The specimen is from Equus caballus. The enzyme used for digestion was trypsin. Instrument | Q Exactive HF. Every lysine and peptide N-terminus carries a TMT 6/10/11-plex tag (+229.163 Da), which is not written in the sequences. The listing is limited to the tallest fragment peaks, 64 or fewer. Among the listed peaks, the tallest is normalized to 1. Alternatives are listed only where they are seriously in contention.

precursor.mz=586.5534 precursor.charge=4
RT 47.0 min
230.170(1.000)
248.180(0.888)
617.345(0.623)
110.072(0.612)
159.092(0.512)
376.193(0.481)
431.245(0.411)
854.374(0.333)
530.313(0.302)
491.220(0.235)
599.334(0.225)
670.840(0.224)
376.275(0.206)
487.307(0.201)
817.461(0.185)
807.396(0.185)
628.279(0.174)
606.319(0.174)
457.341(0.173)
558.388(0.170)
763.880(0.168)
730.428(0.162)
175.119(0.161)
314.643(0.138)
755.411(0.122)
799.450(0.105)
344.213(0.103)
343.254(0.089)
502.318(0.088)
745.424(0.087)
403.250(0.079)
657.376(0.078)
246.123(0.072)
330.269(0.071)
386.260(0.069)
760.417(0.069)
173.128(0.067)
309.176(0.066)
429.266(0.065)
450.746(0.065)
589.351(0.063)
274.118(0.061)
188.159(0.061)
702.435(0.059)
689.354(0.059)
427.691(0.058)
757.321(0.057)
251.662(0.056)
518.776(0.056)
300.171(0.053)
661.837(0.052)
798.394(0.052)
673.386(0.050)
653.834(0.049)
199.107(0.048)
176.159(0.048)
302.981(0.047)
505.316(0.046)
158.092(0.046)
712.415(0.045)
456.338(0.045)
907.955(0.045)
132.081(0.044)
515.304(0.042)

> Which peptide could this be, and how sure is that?
NSVSLSWEKPEHDGGSR, 99%

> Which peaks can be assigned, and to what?
230.170  whole tag
617.345  b4
110.072  H immonium
159.092  W immonium
376.193  y4
431.245  b2
854.374  y8
530.313  b3
491.220  y5
599.334  b4-H2O
670.840  y10 2+
487.307  internal EK
817.461  b6
807.396  y12 2+
628.279  y6
606.319  y9 2+
763.880  y11 2+
730.428  b5
175.119  y1
314.643  y6 2+
799.450  b6-H2O
344.213  b1
502.318  a3
745.424  b9 2+
403.250  a2
246.123  internal SW-CO
760.417  internal SWEK
589.351  a4
274.118  internal SW
702.435  a5
427.691  y8 2+
757.321  y7
661.837  y10-H2O 2+
798.394  y12-H2O 2+
673.386  internal WEK
158.092  y1-NH3
712.415  b5-H2O

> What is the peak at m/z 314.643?
That peak, m/z 314.643, is y6 2+: the last 6 residues (HDGGSR), charge 2+.

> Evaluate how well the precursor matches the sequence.
The error is -7.5 ppm, given a calculated m/z of 586.5578.